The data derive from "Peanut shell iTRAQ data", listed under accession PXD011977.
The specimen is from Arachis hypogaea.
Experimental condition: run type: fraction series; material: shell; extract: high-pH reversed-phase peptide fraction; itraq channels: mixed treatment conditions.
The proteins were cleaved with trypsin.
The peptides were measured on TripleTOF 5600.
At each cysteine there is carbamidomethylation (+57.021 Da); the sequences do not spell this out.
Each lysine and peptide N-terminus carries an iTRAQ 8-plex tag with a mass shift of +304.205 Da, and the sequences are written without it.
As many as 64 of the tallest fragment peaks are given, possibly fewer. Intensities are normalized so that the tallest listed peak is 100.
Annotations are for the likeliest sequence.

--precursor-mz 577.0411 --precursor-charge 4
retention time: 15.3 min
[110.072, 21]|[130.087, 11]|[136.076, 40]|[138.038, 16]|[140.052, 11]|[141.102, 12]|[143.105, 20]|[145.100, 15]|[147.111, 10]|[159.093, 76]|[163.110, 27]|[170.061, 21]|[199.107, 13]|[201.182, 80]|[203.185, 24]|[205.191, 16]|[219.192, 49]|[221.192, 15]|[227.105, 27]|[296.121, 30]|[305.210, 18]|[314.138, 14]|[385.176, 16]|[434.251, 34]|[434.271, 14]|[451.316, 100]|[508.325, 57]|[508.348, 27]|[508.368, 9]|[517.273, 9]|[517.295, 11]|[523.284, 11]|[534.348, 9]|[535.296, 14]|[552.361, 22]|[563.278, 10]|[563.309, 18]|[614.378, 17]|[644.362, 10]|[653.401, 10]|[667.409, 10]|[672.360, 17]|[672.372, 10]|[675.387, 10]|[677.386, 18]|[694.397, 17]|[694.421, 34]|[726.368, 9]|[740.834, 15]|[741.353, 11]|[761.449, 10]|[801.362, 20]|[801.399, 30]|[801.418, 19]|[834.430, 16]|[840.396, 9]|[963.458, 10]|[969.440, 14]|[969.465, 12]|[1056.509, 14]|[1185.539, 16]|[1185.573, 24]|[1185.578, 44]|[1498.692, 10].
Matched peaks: 110.072: imm(H) | 159.093: imm(W) | 305.210: cleaved tag | 434.251: b1 | 451.316: y1 | 508.348: y2 | 517.295: b2-H2O | 535.296: b2 | 644.362: a3 | 672.360: b3 | 677.386: y3-NH3 | 694.421: y3 | 740.834: b11-H2O^2+ | 801.399: b4 | 1056.509: b7 | 1185.573: b8 | 1498.692: b11
Top candidate: ETHEPTGEPESLWGK (99%)
Elemental formula: C88[13C]14H157N25[15N]2O33
Monoisotopic mass: 2304.1847 Da
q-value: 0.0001